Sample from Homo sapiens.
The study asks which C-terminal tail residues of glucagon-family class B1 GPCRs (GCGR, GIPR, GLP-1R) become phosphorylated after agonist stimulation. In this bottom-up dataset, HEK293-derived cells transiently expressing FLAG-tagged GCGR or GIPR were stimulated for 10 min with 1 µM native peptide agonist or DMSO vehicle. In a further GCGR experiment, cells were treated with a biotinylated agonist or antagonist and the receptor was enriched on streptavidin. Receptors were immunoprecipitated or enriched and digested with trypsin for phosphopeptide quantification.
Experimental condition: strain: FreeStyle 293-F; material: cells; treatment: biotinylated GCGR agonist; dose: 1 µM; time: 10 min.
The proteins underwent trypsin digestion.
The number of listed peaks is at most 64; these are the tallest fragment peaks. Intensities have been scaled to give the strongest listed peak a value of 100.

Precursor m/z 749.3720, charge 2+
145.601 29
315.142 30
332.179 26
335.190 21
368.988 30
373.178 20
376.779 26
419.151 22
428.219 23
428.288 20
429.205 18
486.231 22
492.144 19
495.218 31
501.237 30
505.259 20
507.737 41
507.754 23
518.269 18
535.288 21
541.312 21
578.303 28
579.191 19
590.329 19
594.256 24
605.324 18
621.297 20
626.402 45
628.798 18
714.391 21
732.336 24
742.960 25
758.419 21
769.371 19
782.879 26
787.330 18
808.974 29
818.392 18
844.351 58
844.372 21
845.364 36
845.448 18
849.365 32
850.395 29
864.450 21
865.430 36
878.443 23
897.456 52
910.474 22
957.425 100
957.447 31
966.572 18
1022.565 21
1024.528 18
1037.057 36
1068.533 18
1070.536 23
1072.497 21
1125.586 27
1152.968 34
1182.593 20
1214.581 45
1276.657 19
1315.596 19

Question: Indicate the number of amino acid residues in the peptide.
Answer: 13 residues.

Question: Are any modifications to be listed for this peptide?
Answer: Yes, as follows: carbamidomethylation on C10.

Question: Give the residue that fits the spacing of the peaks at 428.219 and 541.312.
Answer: The match is leucine or isoleucine (L/I): gap 113.093, residue mass 113.084.

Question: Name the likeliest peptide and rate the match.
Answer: GALWILGEYC(+57.02)STK
Probability: 0.99

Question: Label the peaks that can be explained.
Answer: 957.43 y8 | 844.35 y7 | 495.22 y4 | 428.22 b4 | 1070.54 y9 | 335.19 y3 | 541.31 b5 | 787.33 y6 | 628.80 y10 2+

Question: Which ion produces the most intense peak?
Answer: The peak at m/z 957.425 is the ion y8, which here means the last 8 residues (LGEYCSTK), charge 1+.

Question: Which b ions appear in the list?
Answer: b4 and b5.

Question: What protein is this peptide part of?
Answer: Coatomer subunit beta (COPB1, P53618), residues 457 to 469.

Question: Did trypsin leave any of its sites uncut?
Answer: Count: 0.